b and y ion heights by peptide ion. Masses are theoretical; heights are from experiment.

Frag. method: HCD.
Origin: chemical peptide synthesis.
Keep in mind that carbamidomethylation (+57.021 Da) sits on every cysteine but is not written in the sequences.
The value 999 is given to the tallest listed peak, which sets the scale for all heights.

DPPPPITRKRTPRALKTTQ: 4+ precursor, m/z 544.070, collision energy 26
147.0764;65 = y1
213.0870;58 = b2
310.1397;20 = b3
589.6953;33 = y15+++
622.0461;256 = y16+++
654.3971;999 = y17+++
686.7480;9 = y18+++

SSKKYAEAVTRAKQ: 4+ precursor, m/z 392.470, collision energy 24
147.0764;976 = y1
175.0713;312 = b2
216.1343;164 = b4++
234.8134;11 = y6+++
251.6584;9 = y4++
258.4925;18 = y7+++
275.1714;24 = y2
297.6659;188 = b5++
302.1823;88 = y5++
303.1663;45 = b3
325.1857;43 = y9+++
333.1845;199 = b6++
346.2085;41 = y3
351.7165;249 = y6++
379.5401;197 = y10+++
387.2350;875 = y7++
397.7058;147 = b7++
407.8911;124 = b11+++
422.2385;211 = y11+++
431.2613;140 = b4
431.5701;117 = b12+++
433.2243;207 = b8++
451.7563;566 = y8++
464.9368;951 = y12+++
474.2684;831 = b13+++
482.7585;58 = b9++
487.2749;495 = y9++
493.9474;999 = y13+++
502.3096;54 = y4
568.8066;238 = y10++
594.3246;58 = b5
603.3573;222 = y5
611.3329;14 = b11++
632.8541;230 = y11++
646.8515;25 = b12++
665.3617;24 = b6
702.4257;81 = y6
773.4628;64 = y7
794.4043;20 = b7
865.4414;31 = b8
902.5054;16 = y8
973.5425;17 = y9

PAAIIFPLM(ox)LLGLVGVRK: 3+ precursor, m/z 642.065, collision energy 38
147.1128;385 = y1
169.0972;411 = b2
240.1343;650 = b3
279.6897;39 = y5++
303.2139;42 = y2
353.2183;414 = b4
459.3038;233 = y4
466.3024;318 = b5
558.3722;244 = y5
613.3708;536 = b6
656.4127;205 = y12++
671.4563;127 = y6
710.4236;59 = b7
728.4777;999 = y7
729.9469;108 = y13++
823.5076;142 = b8
841.5618;392 = y8
954.6459;287 = y9
970.5430;132 = b9
1101.6813;91 = y10
1311.8181;86 = y12

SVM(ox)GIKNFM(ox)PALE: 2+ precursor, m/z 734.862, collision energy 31
148.0604;389 = y1
187.1077;480 = b2
261.1445;833 = y2
334.1431;159 = b3
391.1646;216 = b4
429.2344;999 = y4
447.2311;85 = b8++
504.2487;155 = b5
520.7488;308 = b9++
569.2752;166 = b10++
746.3865;73 = b7
893.4550;265 = b8
965.4761;87 = y8
1040.4904;592 = b9
1135.5817;69 = y10
1208.5802;119 = b11

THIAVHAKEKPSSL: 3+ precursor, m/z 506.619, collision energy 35
110.0706;680 = H immonium
132.1019;84 = y1
212.1212;16 = b4++
219.1339;156 = y2
239.1139;999 = b2
306.1660;23 = y3
330.1848;189 = b6++
330.6818;58 = y6++
352.1979;228 = b3
365.7034;17 = b7++
394.7292;29 = y7++
403.2187;301 = y4
423.2350;234 = b4
429.7509;12 = b8++
430.2478;67 = y8++
498.7773;354 = y9++
522.3035;239 = b5
531.3137;165 = y5
548.3115;120 = y10++
558.3196;33 = b10++
583.8300;317 = y11++
640.3721;407 = y12++
659.3624;44 = b6
660.3563;140 = y6
708.9016;16 = y13++
730.3995;20 = b7
788.4512;220 = y7
859.4883;224 = y8
987.5370;11 = b9
996.5472;77 = y9
1095.6157;16 = y10

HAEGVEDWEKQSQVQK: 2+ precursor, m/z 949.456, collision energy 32
147.1128;127 = y1
209.1033;999 = b2
275.1714;253 = y2
338.1459;213 = b3
374.2398;139 = y3
395.1674;149 = b4
494.2358;341 = b5
589.3304;247 = y5
623.2784;199 = b6
717.3890;197 = y6
738.3053;449 = b7
762.8393;96 = b13++
812.3735;101 = b14++
845.4839;261 = y7
876.4028;136 = b15++
880.9261;289 = y15++
924.3846;199 = b8
974.5266;147 = y8
1053.4272;396 = b9
1160.6058;298 = y9
1181.5222;182 = b10
1275.6328;195 = y10
1309.5808;82 = b11
1396.6128;92 = b12
1404.6754;268 = y11
1560.7653;291 = y13
1623.7397;211 = b14
1689.8079;292 = y14

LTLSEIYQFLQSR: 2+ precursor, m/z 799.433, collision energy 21
215.1390;117 = b2
262.1510;106 = y2
390.2096;176 = y3
415.2551;143 = b4
503.2936;174 = y4
544.2977;215 = b5
650.3621;277 = y5
657.3818;222 = b6
692.3670;835 = y11++
742.8908;131 = y12++
778.4206;338 = y6
941.4839;999 = y7
1054.5680;641 = y8
1183.6106;380 = y9
1270.6426;406 = y10
1383.7267;117 = y11

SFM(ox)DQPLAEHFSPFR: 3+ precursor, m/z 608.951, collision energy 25
175.1190;17 = y1
235.1077;268 = b2
382.1431;87 = b3
395.7034;55 = y6++
419.2401;50 = y3
460.2247;22 = y7++
495.7432;120 = y8++
497.1701;59 = b4
506.2722;89 = y4
552.2853;33 = y9++
586.7557;3 = b10++
600.8116;933 = y10++
625.2286;59 = b5
653.3406;80 = y5
660.2899;4 = b11++
664.8409;128 = y11++
722.3544;616 = y12++
790.3995;66 = y6
795.8721;999 = y13++
835.3655;5 = b7
869.4063;6 = y14++
919.4421;42 = y7
990.4792;45 = y8
1103.5632;10 = y9
1172.5040;8 = b10
1200.6160;79 = y10

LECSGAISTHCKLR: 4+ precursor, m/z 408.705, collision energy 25
175.1190;51 = y1
243.1339;56 = b2
288.2030;16 = y2
288.6679;18 = y4++
301.1606;31 = y7+++
338.8553;65 = y8+++
357.1974;218 = y5++
362.5343;11 = y9+++
403.1646;28 = b3
407.7213;138 = y6++
416.2980;15 = y3
451.2373;999 = y7++
463.8957;36 = y12+++
506.9099;10 = y13+++
507.7793;430 = y8++
543.2979;103 = y9++
547.2181;84 = b5
571.8086;83 = y10++
576.3286;117 = y4
615.3246;63 = y11++
618.2552;132 = b6
713.3875;48 = y5
814.4352;11 = y6
901.4672;17 = y7

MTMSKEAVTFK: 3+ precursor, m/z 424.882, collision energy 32
147.1128;999 = y1
233.0954;270 = b2
294.1812;370 = y2
395.2289;420 = y3
411.7396;131 = y7++
455.2556;314 = y8++
494.2973;155 = y4
520.7759;229 = y9++
565.3344;285 = y5
571.2997;240 = y10++
694.3770;407 = y6
822.4720;147 = y7
909.5040;451 = y8

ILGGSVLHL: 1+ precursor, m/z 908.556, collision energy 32
269.1608;999 = y2
341.2183;36 = b4
382.2449;381 = y3
428.2504;59 = b5
481.3133;146 = y4
527.3188;300 = b6
568.3453;27 = y5
625.3668;58 = y6
640.4028;105 = b7
682.3882;215 = y7
777.4617;316 = b8
795.4723;197 = y8

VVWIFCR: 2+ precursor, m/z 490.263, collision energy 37
175.1190;257 = y1
199.1441;162 = b2
335.1496;114 = y2
385.2234;28 = b3
482.2180;551 = y3
595.3021;632 = y4
781.3814;999 = y5
880.4498;89 = y6

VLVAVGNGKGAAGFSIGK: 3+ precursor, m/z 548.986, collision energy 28
147.1128;14 = y1
159.1128;1 = y3++
204.1343;62 = y2
213.1598;376 = b2
312.2282;63 = b3
317.2183;19 = y3
383.2653;45 = b4
404.2504;26 = y4
468.2691;2 = y10++
482.3337;7 = b5
496.7798;12 = y11++
551.3188;13 = y5
553.8013;28 = y12++
582.3120;235 = y13++
608.3402;32 = y6
631.8462;278 = y14++
667.3647;592 = y15++
679.3774;26 = y7
716.8990;999 = y16++
750.4145;12 = y8
773.4410;142 = y17++
807.4359;75 = y9
935.5309;10 = y10
992.5524;17 = y11
1106.5953;9 = y12
1163.6167;24 = y13
1262.6852;4 = y14